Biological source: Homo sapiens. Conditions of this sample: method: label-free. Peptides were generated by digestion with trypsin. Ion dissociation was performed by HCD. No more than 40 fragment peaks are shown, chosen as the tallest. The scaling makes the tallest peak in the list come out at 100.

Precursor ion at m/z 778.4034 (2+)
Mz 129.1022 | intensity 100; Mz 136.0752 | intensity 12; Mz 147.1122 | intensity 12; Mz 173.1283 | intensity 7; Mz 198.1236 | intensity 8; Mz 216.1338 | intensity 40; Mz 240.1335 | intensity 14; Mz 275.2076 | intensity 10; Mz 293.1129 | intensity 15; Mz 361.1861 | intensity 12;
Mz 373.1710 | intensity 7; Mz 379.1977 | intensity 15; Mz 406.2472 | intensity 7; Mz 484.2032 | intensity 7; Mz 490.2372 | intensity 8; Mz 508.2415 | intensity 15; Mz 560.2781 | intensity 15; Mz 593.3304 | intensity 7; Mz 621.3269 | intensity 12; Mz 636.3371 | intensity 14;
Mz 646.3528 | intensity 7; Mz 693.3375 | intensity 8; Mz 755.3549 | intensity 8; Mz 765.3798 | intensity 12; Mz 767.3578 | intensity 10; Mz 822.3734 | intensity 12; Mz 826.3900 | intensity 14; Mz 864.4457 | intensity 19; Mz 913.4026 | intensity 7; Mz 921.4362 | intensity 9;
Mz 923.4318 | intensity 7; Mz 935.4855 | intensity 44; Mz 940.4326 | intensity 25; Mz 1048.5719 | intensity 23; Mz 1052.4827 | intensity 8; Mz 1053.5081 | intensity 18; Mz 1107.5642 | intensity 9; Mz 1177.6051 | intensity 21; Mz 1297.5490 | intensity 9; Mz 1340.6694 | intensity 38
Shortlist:
  SKYEIAVETEMKK (confident, 99%)
Molecular formula: C68H114N16O23S
Intensity explained: 67%
Bond coverage: 10 of 12
Measured neutral mass: 1554.792 Da
Explained peaks: y1-H2O at 129.1022, y8 at 935.4855, b2 at 216.1338, y11 at 1340.6694, y9 at 1048.5719, y10 at 1177.6051, y7 at 864.4457, b3 at 379.1977, b4 at 508.2415, YE internal at 293.1129, y5 at 636.3371, immonium Y at 136.0752, b3-H2O at 361.1861, y6 at 765.3798, b5 at 621.3269, y1 at 147.1122, y2 at 275.2076, b2-H2O at 198.1236, y3 at 406.2472, a5 at 593.3304